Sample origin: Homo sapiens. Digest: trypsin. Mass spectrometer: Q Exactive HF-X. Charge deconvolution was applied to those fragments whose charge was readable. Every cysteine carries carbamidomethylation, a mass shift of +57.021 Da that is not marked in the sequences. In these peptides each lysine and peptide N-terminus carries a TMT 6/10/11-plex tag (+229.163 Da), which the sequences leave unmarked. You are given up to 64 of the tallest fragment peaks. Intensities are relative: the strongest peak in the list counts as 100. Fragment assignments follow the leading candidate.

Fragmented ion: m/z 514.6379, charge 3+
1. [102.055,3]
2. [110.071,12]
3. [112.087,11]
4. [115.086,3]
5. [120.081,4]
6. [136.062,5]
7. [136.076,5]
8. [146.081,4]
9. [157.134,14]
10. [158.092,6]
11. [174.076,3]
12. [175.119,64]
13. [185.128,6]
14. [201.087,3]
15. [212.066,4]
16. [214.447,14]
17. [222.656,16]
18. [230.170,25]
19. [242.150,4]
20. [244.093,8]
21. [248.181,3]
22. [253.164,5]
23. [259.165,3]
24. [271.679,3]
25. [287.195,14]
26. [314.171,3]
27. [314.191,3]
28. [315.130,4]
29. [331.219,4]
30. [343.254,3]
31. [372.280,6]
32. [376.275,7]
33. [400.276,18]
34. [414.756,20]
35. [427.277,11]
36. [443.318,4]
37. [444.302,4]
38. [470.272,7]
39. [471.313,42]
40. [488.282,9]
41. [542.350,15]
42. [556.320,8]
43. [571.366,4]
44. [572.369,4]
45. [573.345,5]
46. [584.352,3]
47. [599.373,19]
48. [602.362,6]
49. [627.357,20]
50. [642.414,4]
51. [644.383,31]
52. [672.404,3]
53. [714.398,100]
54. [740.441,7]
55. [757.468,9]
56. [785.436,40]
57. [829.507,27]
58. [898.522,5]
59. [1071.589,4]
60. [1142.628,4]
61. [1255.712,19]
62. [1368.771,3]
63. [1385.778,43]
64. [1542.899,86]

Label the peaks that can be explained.
y(1) +R 175.119, y(2) +R 331.219, y(3) +I 444.302, y(3) 2+ 222.656, y(4) +E 573.345, y(5) +A 644.383, y(6) +I 757.468, y(7) 2+ +A 414.756, y(10) +AGD 1071.589, y(11) +A 1142.628, y(12) +L 1255.712, b(2) +GL 400.276, b(3) +A 471.313, b(4) +A 542.350, b(5) +G 599.373, b(6) +D 714.398, b(7) +A 785.436, b(8) +I 898.522, y(1)-NH3 158.092, y(2)-NH3 314.191, y(3)-NH3 427.277, y(4)-NH3 556.320, y(5)-NH3 627.357, y(6)-NH3 740.441, a(2) 372.280, a(3) 443.318, internal-LA-CO 157.134, internal-LA 185.128, internal-AE 201.087, internal-AGD 244.093, internal-IAE 314.171, internal-AAGD 315.130, internal-AEIR 470.272, immonium E 102.055, immonium R-NH3 112.087, cleaved tag 230.170

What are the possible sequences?
GLAAGDAIAEIRR
Chance of being right: 0.99
Alternative assignments: none

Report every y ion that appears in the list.
y1, y2, y3, y4, y5, y6, y7, y10, y11 and y12.

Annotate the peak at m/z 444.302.
You are looking at y(3) at m/z 444.302, which corresponds to the last 3 residues (IRR), charge 1+.

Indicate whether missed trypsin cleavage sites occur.
The sequence shows 1: after R12.